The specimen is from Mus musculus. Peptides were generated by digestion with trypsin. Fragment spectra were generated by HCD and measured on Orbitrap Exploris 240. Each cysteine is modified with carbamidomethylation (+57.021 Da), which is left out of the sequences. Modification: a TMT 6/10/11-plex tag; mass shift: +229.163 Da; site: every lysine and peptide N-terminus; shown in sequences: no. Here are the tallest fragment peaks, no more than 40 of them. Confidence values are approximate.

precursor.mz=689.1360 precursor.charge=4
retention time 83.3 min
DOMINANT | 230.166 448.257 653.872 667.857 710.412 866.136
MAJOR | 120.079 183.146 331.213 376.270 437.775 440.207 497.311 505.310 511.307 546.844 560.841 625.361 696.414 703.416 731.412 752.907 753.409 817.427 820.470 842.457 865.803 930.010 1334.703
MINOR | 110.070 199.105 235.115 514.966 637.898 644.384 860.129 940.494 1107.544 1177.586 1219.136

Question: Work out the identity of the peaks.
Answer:
120.079  Imm-F
230.166  whole tag
331.213  b1
376.270  y1
437.775  b3(2+)
440.207  PIND internal
448.257  y5(2+)
505.310  y2
511.307  b4(2+)
560.841  b5(2+)
625.361  b6(2+)
644.384  y3-NH3
653.872  b7(2+)
667.857  y9(2+)
710.412  b8(2+)
731.412  y4-NH3
752.907  y11(2+)
753.409  y11(2+)+i
817.427  y12(2+)
930.010  b12(2+)
940.494  y14(2+)
1107.544  y7-NH3
1334.703  y9

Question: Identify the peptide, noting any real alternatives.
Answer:
- TWKFVEGLPINDFSREK	99%

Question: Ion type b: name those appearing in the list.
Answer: b1, b3, b4, b5, b6, b7, b8 and b12.

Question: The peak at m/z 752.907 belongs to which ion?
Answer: m/z 752.907 is assigned as y11(2+), that is, the last 11 residues (GLPINDFSREK), charge 2+.